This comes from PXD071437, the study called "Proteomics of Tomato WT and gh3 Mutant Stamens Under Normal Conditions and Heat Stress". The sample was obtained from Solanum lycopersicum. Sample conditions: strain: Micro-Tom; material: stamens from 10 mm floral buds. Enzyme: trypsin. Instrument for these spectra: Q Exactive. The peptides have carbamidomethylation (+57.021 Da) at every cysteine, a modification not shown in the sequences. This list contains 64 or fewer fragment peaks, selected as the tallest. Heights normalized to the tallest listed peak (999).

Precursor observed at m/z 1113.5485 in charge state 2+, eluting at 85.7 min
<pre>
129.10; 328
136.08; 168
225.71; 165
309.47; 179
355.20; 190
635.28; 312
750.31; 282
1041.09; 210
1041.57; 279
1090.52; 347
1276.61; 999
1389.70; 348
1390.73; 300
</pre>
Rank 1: IASTYSDVISVNILDAEQCK [very likely]
Share of listed intensity explained: 72%
Bond coverage: 5 of 19
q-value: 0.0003
Precursor neutral mass: 2225.082 Da
Order taken from the database: I1-V8, S10-V11, N12-L14, A16-K20
Ion assignments:
<pre>
129.10; 328 y1-H2O
136.08; 168 immonium Y
225.71; 165 ?
309.47; 179 ?
355.20; 190 b4-H2O
635.28; 312 y5
750.31; 282 y6
1041.09; 210 ?
1041.57; 279 ?
1090.52; 347 y9
1276.61; 999 y11
1389.70; 348 y12
1390.73; 300 ?
</pre>